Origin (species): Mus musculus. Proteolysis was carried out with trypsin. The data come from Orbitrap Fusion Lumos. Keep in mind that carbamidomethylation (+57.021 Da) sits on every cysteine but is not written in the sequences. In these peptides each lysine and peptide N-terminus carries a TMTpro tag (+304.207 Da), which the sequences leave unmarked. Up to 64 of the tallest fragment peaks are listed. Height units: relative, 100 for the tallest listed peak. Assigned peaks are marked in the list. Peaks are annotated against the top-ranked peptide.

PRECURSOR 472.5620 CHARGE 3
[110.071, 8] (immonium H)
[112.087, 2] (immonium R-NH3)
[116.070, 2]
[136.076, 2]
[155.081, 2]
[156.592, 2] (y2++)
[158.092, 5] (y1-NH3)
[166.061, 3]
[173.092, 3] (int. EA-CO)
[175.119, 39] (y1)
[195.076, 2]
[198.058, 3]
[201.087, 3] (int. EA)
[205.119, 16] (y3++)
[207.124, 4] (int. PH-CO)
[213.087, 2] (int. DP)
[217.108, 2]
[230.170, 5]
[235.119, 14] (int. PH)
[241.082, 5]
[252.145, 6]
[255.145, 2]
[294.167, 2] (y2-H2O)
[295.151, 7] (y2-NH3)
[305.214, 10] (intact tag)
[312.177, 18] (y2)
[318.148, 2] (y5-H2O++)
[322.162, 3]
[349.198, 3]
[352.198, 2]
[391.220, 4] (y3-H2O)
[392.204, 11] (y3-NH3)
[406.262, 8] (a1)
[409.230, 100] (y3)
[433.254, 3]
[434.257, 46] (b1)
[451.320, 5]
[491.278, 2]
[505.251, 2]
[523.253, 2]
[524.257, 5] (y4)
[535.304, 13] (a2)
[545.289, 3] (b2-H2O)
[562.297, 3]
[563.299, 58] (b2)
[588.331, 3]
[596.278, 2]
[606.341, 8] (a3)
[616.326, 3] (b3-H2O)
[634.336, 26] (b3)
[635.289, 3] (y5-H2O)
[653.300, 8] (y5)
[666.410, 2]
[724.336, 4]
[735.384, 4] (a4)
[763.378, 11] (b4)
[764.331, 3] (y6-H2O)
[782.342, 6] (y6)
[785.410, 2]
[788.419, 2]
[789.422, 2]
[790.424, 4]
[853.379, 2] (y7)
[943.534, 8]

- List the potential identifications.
  1) EEAEEDPHR (prob. 99%)

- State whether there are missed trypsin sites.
  None present.

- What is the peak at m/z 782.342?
  The ion y6 gives the peak at m/z 782.342; it corresponds to the last 6 residues (EEDPHR), charge 1+.

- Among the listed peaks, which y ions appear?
  y1, y2, y3, y4, y5, y6 and y7.

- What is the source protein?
  Band 4.1-like protein 2 (Epb41l2, O70318), residues 823 to 831.